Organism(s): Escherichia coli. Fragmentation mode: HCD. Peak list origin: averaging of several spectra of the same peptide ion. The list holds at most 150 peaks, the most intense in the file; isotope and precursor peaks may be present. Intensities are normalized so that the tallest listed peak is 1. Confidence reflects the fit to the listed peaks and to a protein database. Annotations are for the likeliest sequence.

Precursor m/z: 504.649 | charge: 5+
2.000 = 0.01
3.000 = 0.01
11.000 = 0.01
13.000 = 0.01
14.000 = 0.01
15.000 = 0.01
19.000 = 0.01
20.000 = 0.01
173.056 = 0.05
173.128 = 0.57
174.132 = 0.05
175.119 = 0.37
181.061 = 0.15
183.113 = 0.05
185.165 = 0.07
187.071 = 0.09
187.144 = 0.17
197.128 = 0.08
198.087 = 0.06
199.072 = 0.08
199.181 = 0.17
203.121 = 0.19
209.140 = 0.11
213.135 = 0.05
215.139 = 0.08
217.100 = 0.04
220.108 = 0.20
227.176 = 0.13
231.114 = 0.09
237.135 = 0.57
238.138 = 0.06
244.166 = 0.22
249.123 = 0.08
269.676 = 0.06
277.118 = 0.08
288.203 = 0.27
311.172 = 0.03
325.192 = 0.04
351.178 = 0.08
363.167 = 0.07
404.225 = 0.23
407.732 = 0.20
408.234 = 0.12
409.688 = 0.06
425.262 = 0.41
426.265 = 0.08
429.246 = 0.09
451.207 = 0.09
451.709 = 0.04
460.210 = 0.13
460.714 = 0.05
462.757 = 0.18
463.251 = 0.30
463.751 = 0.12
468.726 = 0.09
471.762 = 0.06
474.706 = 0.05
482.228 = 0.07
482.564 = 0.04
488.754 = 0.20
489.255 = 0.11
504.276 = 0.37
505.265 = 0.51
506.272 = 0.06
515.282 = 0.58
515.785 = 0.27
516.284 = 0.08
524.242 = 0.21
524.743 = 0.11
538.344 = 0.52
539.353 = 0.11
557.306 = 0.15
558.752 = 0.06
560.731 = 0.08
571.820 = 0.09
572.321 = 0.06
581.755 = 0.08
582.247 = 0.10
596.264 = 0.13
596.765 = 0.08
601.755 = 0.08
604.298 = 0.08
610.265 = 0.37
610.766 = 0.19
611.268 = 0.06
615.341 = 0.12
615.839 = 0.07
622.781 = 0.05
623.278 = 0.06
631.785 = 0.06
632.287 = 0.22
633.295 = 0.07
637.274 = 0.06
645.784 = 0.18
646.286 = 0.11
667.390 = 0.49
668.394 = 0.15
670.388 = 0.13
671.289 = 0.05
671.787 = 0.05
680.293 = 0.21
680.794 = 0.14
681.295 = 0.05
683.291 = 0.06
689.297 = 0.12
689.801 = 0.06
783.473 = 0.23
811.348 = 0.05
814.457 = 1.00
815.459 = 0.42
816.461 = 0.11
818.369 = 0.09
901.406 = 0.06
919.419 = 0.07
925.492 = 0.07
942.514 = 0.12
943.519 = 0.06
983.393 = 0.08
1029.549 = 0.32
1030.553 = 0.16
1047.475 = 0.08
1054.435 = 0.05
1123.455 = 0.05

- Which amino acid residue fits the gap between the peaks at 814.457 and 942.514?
  That is a gap of 128.057, so it matches glutamine (Q) (residue mass 128.059).

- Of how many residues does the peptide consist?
  Number of residues: 22.

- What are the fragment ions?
  814.457: y6, 515.282: y8(2+), 237.135: b2, 538.344: y4, 667.390: y5, 815.459: y6 13C, 425.262: y3, 610.265: b11(2+), 175.119: y1, 1029.549: y8, 463.251: y7-NH3(2+), 515.785: y8(2+) 13C, 288.203: y2, 632.287: b6, 680.293: b13-H2O(2+), 524.242: b9(2+), 407.732: y6(2+), 610.766: b11(2+) 13C, 462.757: y7-H2O(2+), 645.784: b12(2+), 1030.553: y8 13C, 668.394: y5 13C, 680.794: b13-H2O(2+) 13C, 460.210: b8(2+), 408.234: y6(2+) 13C, 689.297: b13(2+), 615.341: y10(2+), 463.751: y7-NH3(2+) 13C, 942.514: y7, 539.353: y4 13C, 816.461: y6 13C2, 646.286: b12(2+) 13C, 209.140: a2, 524.743: b9(2+) 13C, 582.247: b10(2+) 13C, 451.207: b8-H2O(2+), 571.820: y9(2+), 818.369: b7, 601.755: b11-NH3(2+), 277.118: int(FE), 426.265: y3 13C, 351.178: b3, 581.755: b10(2+), 604.298: a6, 516.284: y8(2+) 13C2, 249.123: int(FE-CO), 1047.475: b9, 919.419: b8, 925.492: y7-NH3, 615.839: y10(2+) 13C, 363.167: int(SQF), 633.295: b6 13C, 238.138: b2 13C, 689.801: b13(2+) 13C, 572.321: y9(2+) 13C, 901.406: b8-H2O, 409.688: b7(2+), 637.274: b12-NH3(2+), 611.268: b11(2+) 13C2, 943.519: y7 13C, 269.676: y4(2+), 471.762: y7(2+), 681.295: b13-H2O(2+) 13C2, 460.714: b8(2+) 13C, 213.135: y3(2+), 173.056: int(N[Deamidated]G), 325.192: y5-H2O(2+), 451.709: b8-H2O(2+) 13C

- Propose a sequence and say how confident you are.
  VHNSGHWTQN[Deamidated]GASISQFELHLR (almost certain)